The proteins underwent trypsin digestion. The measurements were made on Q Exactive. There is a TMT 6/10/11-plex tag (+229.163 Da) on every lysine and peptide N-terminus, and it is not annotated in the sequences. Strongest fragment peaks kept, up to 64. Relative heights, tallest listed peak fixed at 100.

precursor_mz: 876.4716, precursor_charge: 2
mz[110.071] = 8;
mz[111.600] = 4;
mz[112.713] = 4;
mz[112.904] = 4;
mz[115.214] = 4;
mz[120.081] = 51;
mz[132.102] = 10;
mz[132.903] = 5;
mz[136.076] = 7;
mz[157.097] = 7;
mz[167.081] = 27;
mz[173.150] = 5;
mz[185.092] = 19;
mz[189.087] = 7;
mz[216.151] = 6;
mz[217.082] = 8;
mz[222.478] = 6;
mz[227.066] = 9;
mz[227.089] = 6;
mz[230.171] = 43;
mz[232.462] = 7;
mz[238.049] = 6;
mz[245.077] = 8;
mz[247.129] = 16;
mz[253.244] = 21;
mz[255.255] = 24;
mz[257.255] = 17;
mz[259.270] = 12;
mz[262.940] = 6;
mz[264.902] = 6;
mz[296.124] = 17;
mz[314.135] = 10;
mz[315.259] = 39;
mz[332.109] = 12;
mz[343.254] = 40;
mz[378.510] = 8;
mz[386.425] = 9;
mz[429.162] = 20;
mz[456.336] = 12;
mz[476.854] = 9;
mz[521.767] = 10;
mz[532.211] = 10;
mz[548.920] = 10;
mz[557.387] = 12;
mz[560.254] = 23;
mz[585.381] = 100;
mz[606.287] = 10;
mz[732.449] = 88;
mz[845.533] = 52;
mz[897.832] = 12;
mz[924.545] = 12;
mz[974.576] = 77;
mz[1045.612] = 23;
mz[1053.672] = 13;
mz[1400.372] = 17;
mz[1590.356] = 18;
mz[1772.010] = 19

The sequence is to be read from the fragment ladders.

For the precursor at m/z 876.4716 in charge state 2+, the neutral mass is 1750.929 Da.

Series: y; read from: C-terminus; start: water plus a proton (19.018):
y1 132.102: +113.084 = L/I
y2 247.129: +115.027 = D
y ion 560.254: +313.125 = an unassigned stretch
Taking the last y ion from MH+ leaves 1191.68 = an unassigned stretch

From a start of one proton (1.007), the b ions read from the N-terminal end:
b1 343.254: +342.247 = L/I with the terminal +229.16
b2 456.336: +113.082 = L/I
b3 585.381: +129.045 = E
b4 732.449: +147.068 = F
b5 845.533: +113.084 = L/I
b6 974.576: +129.043 = E
b7 1045.612: +71.036 = A

b 1045.612 plus y 560.254 differs from the neutral mass plus two protons by 147.08 = F

Putting the steps together: LLEFLEAF[313.125]DL. This is not a full sequence. Each L may be isoleucine.

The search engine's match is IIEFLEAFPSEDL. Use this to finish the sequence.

PSE accounts for the 313.125 gap (calc. 313.127).
Whole peptide: calculated 1750.923 Da, measured 1750.929.

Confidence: 0.99
What each peak is:
- 120.081: F immonium
- 132.102: y_1
- 157.097: int(PS-28)
- 167.081: int(PS-18)
- 185.092: int(PS)
- 189.087: int(SE-28)
- 217.082: int(SE)
- 227.066: int(ED-18)
- 230.171: cleaved tag
- 245.077: int(ED)
- 247.129: y_2
- 296.124: int(PSE-18)
- 314.135: int(PSE)
- 315.259: a_1
- 332.109: int(SED)
- 343.254: b_1
- 429.162: int(PSED)
- 456.336: b_2
- 557.387: a_3
- 560.254: y_5
- 585.381: b_3
- 732.449: b_4
- 845.533: b_5
- 974.576: b_6
- 1045.612: b_7